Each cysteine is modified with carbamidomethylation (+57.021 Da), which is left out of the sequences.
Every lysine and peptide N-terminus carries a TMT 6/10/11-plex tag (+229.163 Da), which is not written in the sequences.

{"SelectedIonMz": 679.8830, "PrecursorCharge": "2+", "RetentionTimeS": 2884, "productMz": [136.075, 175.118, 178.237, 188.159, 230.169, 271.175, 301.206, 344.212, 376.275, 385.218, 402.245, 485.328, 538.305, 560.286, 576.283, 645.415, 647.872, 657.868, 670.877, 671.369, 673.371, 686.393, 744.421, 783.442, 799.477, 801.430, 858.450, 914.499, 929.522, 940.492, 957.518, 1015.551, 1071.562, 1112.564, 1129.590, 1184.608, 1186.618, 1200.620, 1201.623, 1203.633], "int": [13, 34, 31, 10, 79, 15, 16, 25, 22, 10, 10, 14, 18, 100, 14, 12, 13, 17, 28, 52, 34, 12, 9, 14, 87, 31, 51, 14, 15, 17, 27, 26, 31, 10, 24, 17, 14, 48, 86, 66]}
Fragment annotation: 175.118 (y1 +R), 402.245 (y3 +NL), 686.393 (y6 +QGV), 799.477 (y7 +I), 914.499 (y8 +D), 1015.551 (y9 +T), 344.212 (b1 +N), 560.286 (b3 +TD), 673.371 (b4 +I), 801.430 (b5 +Q), 858.450 (b6 +G), 957.518 (b7 +V), 1071.562 (b8 +N), 271.175 (y2-NH3), 385.218 (y3-NH3), 940.492 (b7-NH3), 929.522 (a7), 670.877 (prec-H2O^2+), 671.369 (prec-NH3^2+), 230.169 (whole tag)
Top hit: NTDIQGVNLR
Match confidence: 99%
Modifications: only the fixed ones | Calculated mass: 1357.7517 Da | Precursor mass error: -0.2 ppm | Cleavages seen: 9 of 9 | Protein: C4a anaphylatoxin (A0ABI7YU38) | Position in protein: 229-238 | Measured neutral mass: 1357.751 Da

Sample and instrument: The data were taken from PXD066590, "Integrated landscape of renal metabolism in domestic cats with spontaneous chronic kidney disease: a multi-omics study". Material from Felis catus was analysed. Sample details: material: kidney cortex. Cleavage enzyme: trypsin. Acquired on Orbitrap Fusion Lumos.